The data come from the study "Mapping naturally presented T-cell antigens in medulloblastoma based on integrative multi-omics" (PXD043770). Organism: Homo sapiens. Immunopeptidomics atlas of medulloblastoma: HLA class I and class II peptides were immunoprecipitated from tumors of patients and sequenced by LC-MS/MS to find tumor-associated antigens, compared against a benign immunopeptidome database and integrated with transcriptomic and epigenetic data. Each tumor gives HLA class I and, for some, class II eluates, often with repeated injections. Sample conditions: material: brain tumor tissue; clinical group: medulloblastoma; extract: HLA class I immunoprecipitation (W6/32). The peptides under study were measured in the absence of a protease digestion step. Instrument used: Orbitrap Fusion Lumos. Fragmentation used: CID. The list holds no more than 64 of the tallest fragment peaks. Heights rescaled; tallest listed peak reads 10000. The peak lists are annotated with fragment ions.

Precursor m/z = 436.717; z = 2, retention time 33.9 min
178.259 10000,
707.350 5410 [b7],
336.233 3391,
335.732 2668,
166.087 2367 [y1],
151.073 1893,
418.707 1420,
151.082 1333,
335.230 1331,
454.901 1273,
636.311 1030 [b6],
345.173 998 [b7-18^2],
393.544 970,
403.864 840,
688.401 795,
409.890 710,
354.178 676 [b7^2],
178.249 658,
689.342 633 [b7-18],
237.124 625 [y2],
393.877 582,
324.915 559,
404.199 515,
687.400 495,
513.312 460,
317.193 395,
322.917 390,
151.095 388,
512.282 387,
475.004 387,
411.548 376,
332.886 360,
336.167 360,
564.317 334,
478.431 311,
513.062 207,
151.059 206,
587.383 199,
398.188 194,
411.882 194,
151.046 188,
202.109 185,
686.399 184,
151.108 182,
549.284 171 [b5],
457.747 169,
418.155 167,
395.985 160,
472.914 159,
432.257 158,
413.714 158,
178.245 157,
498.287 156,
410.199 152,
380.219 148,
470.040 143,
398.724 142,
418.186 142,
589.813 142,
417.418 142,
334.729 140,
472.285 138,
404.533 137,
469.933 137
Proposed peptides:
  LHSNPSAF (0.40)
  LHGPSGSAF (0.20)
More than one sequence is compatible with the scan.